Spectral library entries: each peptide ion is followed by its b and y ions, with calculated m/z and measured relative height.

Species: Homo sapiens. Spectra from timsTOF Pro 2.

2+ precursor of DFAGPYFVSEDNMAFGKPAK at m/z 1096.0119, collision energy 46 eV
(315.203,100) <y3>
(334.140,15) <b3>
(391.161,28) <b4>
(443.298,15) <y4>
(500.319,35) <y5>
(647.388,43) <y6>
(651.277,14) <b6>
(718.425,68) <y7>
(798.346,71) <b7>
(897.414,60) <b8>
(963.508,56) <y9>
(1078.535,33) <y10>
(1113.489,31) <b10>
(1207.578,88) <y11>
(1228.516,15) <b11>
(1294.610,88) <y12>
(1393.678,62) <y13>
(1473.599,43) <b13>
(1691.705,58) <b15>

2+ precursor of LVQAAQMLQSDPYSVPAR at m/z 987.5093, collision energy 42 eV
(341.218,15) <b3>
(343.209,100) <y3>
(412.255,7) <b4>
(442.277,17) <y4>
(483.293,20) <b5>
(529.309,16) <y5>
(611.351,40) <b6>
(692.373,9) <y6>
(742.392,36) <b7>
(789.425,30) <y7>
(855.476,23) <b8>
(904.452,12) <y8>
(983.534,7) <b9>
(991.484,45) <y9>
(1070.566,9) <b10>
(1119.543,11) <y10>
(1185.593,10) <b11>
(1232.627,18) <y11>
(1363.667,22) <y12>
(1491.726,13) <y13>
(1562.763,2) <y14>
(1631.810,16) <b15>
(1633.800,10) <y15>

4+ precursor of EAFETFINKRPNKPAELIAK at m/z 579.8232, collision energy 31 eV
(218.150,38) <y2>
(222.663,26) <y4^2>
(371.229,45) <y7^2>
(573.361,23) <y5>
(618.875,12) <y11^2>
(644.398,100) <y6>
(682.922,76) <y12^2>
(739.944,74) <y13^2>
(741.451,11) <y7>
(796.486,15) <y14^2>
(836.944,55) <b14^2>
(870.020,14) <y15^2>
(1080.641,39) <y10>
(1085.586,23) <b19^2>

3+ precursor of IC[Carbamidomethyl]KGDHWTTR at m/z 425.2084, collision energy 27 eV
(276.167,21) <y2>
(350.680,34) <y5^2>
(377.214,57) <y3>
(408.193,13) <y6^2>
(436.704,50) <y7^2>
(459.238,15) <b4>
(500.752,28) <y8^2>
(563.294,100) <y4>
(574.265,11) <b5>
(580.767,23) <y9^2>
(700.353,84) <y5>
(711.324,3) <b6>
(815.379,9) <y6>
(872.401,60) <y7>
(1000.496,8) <y8>

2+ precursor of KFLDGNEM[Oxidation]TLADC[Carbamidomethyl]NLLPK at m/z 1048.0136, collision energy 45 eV
(244.166,19) <y2>
(357.250,10) <y3>
(389.255,100) <b3>
(504.282,81) <b4>
(584.377,12) <y5>
(744.407,65) <y6>
(930.471,9) <y8>
(1351.620,9) <b12>
(1591.745,19) <y14>

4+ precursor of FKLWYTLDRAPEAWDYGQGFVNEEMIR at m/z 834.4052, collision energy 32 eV
(389.255,53) <b3>
(396.189,27) <y6^2>
(419.243,47) <y3>
(445.724,73) <y7^2>
(519.258,62) <y8^2>
(547.769,24) <y9^2>
(548.286,41) <y4>
(575.334,68) <b4>
(640.309,61) <y11^2>
(677.329,12) <y5>
(738.397,100) <b5>
(760.898,55) <b12^2>
(791.372,78) <y6>
(796.417,56) <b13^2>
(889.457,29) <b14^2>
(890.440,25) <y7>
(946.970,55) <b15^2>
(1028.502,69) <b16^2>
(1037.508,45) <y8>
(1094.530,29) <y9>
(1149.553,69) <b19^2>
(1223.087,27) <b20^2>
(1272.621,76) <b21^2>

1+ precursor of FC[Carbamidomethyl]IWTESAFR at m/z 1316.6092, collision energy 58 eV
(322.187,39) <y2>
(393.224,25) <y3>
(421.190,100) <b3>
(480.257,26) <y4>
(607.270,11) <b4>
(609.299,34) <y5>
(708.317,31) <b5>
(837.360,19) <b6>
(896.426,25) <y7>
(995.429,10) <b8>
(1142.498,10) <b9>

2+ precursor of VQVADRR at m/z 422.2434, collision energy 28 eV
(228.134,100) <b2>
(327.203,32) <b3>
(331.220,55) <y2>
(398.240,69) <b4>
(446.247,89) <y3>
(513.267,32) <b5>
(517.284,80) <y4>
(616.353,29) <y5>
(669.368,54) <b6>
(744.411,28) <y6>

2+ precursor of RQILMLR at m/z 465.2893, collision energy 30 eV
(285.167,38) <b2>
(398.251,61) <b3>
(532.328,100) <y4>
(642.376,41) <b5>
(645.412,21) <y5>
(755.460,10) <b6>
(773.470,62) <y6>

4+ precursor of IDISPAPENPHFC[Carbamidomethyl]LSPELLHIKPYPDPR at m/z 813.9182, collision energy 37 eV
(272.172,100) <y2>
(342.202,62) <b3>
(744.367,20) <y6>
(968.011,7) <y16^2>
(985.547,21) <y8>
(1034.515,7) <b10>
(1041.546,27) <y17^2>
(1280.144,14) <y21^2>

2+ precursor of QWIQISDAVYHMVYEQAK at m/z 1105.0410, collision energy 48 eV
(428.229,18) <b3>
(475.251,87) <y4>
(556.288,96) <b4>
(638.314,39) <y5>
(669.372,39) <b5>
(756.404,15) <b6>
(871.431,51) <b7>
(1005.482,37) <y8>
(1041.536,78) <b9>
(1168.546,100) <y9>
(1267.614,16) <y10>
(1338.651,70) <y11>
(1341.659,33) <b11>
(1453.678,15) <y12>
(1472.699,57) <b12>
(1540.710,34) <y13>
(1571.767,81) <b13>
(1653.794,36) <y14>

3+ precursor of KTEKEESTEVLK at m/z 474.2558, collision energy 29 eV
(260.197,32) <y2>
(359.193,66) <b3>
(359.265,17) <y3>
(488.308,20) <y4>
(531.787,35) <y9^2>
(581.285,17) <b10^2>
(589.356,15) <y5>
(646.833,86) <y11^2>
(676.388,54) <y6>
(805.430,100) <y7>
(933.452,68) <b8>
(934.473,34) <y8>
(1062.495,97) <b9>
(1062.568,38) <y9>